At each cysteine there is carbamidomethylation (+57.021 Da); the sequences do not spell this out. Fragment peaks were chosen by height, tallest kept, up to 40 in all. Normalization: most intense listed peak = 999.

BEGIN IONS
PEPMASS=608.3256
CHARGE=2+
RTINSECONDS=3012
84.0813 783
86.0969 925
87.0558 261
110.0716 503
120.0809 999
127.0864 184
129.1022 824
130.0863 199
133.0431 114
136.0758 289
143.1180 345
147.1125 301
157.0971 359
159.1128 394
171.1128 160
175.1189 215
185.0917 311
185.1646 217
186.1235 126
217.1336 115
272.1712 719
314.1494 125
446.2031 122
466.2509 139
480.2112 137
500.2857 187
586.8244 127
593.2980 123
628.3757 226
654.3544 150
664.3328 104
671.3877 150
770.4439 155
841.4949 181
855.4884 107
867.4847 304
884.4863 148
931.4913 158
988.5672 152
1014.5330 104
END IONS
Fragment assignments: y1 +K 147.11, y4 +GEM[+15.9949] 480.21, y5 +I 593.30, y6 +A 664.33, y9 +PGL 931.49, y9++ 466.25, b2 +GL 171.11, y1-H2O 129.10, y1-NH3 130.09, y8-CH4SO 770.44, a2 143.12, imm(K-NH3) 84.08, imm(L/I) 86.10, imm(N) 87.06
Peptide matches:
- GLNPGLAIGEM[+15.9949]K	firm, 99%
Formula: C52H90N14O17S; Precursor error: +3.1 ppm; Share of listed intensity explained: 41%; Bonds covered: 6 of 11; From protein: Succinate dehydrogenase [ubiquinone] iron-sulfur subunit, mitochondrial (DPMN_124049, A0A9D4JRV0); Observed mass: 1214.637 Da; Residues whose order the peaks leave open: G1-L2, P4-L6, G9-M11

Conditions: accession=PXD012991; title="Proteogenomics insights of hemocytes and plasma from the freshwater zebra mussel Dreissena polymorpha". The sample was sourced from Dreissena polymorpha. The protein sample was treated with trypsin for digestion. The data come from Q Exactive.